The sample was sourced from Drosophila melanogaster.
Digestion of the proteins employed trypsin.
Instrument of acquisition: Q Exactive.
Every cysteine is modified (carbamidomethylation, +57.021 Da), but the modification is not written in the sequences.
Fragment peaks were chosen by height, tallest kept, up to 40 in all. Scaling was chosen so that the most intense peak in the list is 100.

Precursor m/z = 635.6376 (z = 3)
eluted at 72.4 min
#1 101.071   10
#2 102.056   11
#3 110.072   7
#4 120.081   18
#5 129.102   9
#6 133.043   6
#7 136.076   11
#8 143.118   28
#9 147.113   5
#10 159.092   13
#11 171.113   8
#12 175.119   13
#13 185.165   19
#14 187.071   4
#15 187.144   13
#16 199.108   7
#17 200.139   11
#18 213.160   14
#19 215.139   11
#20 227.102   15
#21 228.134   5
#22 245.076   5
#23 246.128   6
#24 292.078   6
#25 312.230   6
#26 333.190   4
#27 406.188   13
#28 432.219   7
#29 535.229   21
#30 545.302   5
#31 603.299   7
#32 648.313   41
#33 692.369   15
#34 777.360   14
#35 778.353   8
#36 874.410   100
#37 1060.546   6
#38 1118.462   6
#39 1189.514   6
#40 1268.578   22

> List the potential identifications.
  LVVMCIADEPELECAR (confidence 99%)

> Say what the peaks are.
102.056 → E immonium
133.043 → C(cam) immonium
175.119 → y1
185.165 → a2
187.071 → internal AD
199.108 → internal EP-28
213.160 → b2
227.102 → internal EP
245.076 → internal DE
292.078 → internal MC
312.230 → b3
406.188 → y3
535.229 → y4
603.299 → b5
648.313 → y5
777.360 → y6
874.410 → y7
1189.514 → y10

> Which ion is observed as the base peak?
The ion y7 accounts for m/z 874.410: the last 7 residues (PELECAR), charge 1+.

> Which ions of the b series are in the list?
b2, b3 and b5.

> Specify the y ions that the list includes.
y1, y3, y4, y5, y6, y7 and y10.